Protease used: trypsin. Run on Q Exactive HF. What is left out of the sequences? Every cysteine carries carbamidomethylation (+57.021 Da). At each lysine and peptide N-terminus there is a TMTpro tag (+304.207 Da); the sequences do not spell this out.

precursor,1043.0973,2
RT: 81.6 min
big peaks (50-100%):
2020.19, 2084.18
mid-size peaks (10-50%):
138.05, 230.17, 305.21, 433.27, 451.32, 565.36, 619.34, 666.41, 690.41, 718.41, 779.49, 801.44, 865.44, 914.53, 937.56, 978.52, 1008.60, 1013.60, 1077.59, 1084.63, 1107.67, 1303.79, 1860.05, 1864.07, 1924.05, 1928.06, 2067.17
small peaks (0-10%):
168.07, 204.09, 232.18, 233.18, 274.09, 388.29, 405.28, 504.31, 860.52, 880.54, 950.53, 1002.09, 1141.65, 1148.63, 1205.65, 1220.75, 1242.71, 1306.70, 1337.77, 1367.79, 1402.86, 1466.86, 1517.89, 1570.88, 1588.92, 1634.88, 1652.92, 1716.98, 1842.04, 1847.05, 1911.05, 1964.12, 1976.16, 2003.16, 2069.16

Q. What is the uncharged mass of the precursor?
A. A neutral mass of 2084.180 Da follows from (m/z − 1.00728) × 2.

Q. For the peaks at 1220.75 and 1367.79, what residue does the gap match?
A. The step is 147.04; methionine (M) with oxidation has residue mass 147.04 and matches it.

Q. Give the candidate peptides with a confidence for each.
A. QADVM[+15.9949]IVAGTLTNK (prob. 99%)

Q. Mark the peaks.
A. {"intact tag": 305.21, "a1": 405.28, "b1": 433.27, "y1": 451.32, "b2": 504.31, "y2": 565.36, "b3": 619.34, "y3": 666.41, "a4": 690.41, "b4": 718.41, "y4": 779.49, "b5-CH4SO": 801.44, "b5": 865.44, "y5": 880.54, "b6-CH4SO": 914.53, "y6": 937.56, "a6": 950.53, "b6": 978.52, "y7": 1008.60, "b7-CH4SO": 1013.60, "b7": 1077.59, "b8-CH4SO": 1084.63, "y8": 1107.67, "b9-CH4SO": 1141.65, "b8": 1148.63, "b9": 1205.65, "y9": 1220.75, "b10-CH4SO": 1242.71, "y10-CH4SO": 1303.79, "b10": 1306.70, "y10": 1367.79, "y11-CH4SO": 1402.86, "y11": 1466.86, "y12-CH4SO": 1517.89, "b13-CH4SO": 1570.88, "y13-CH4SO": 1588.92, "b13": 1634.88, "y13": 1652.92}

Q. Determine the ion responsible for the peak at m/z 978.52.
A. m/z 978.52 = b6; the first 6 residues (QADVMI), charge 1+.

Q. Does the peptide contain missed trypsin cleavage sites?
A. None present.

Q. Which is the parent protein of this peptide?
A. NADH dehydrogenase [ubiquinone] iron-sulfur protein 7, mitochondrial (Ndufs7, F7ELE5), residues 174 to 187.

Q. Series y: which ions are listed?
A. y1, y2, y3, y4, y5, y6, y7, y8, y9, y10, y11 and y13.